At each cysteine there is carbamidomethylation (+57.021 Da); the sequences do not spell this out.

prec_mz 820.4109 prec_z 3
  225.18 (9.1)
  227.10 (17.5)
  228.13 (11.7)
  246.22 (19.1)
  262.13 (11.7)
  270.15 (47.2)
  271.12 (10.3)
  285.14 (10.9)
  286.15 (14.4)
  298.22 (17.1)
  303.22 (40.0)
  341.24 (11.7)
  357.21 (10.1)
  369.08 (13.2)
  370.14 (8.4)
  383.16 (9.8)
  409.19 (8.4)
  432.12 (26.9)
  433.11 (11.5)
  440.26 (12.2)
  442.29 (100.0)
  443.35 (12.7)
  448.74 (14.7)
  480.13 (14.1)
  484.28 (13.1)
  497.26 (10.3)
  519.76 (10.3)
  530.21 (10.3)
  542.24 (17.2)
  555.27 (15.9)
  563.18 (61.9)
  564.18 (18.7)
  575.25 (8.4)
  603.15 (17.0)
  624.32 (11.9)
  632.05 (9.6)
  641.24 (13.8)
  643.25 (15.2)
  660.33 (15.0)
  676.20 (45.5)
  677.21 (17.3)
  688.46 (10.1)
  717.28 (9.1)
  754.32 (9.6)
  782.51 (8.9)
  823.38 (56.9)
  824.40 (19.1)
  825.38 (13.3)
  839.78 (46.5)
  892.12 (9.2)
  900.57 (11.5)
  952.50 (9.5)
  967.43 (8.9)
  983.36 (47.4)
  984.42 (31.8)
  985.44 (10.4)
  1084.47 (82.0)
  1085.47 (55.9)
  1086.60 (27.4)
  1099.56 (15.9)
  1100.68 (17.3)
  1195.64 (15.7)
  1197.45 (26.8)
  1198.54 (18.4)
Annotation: 246.22 y2 | 303.22 y3 | 432.12 y4 | 563.18 y5 | 676.20 y6 | 823.38 y7 | 983.36 y8 | 1084.47 y9 | 1197.45 y10 | 900.57 y16^2 | 270.15 b3 | 383.16 b4 | 497.26 b5 | 660.33 b6 | 1099.56 b11 | 632.05 b12^2 | 688.46 b13^2 | 285.14 y3-H2O | 643.25 b6-NH3 | 564.18 y5 isotope | 677.21 y6 isotope | 824.40 y7 isotope | 984.42 y8 isotope | 1085.47 y9 isotope | 1198.54 y10 isotope
Ranking: {"GVLLNYPEAAAYITCFIMEGAR": "99%"}
Mass error: +3.4 ppm; Bonds covered: 14 of 21; Species: Bacillus subtilis; Measured neutral mass: 2458.211 Da; Order not fixed by the main ion series: G1-L3, P7-A11, A21-R22

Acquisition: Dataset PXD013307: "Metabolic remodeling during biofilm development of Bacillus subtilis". This sample is of Bacillus subtilis subsp. subtilis NCIB 3610 = ATCC 6051 = DSM 10 origin. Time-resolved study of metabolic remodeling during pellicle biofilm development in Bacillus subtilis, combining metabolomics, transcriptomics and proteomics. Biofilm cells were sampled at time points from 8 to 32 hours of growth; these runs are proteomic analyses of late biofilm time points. Sample details: strain: NCIB 3610; material: pellicle biofilm cells; time: 32 h. Proteins were digested with trypsin. The spectra were recorded with HCD fragmentation. Fragment masses are of low resolution, good to about 0.5 m/z.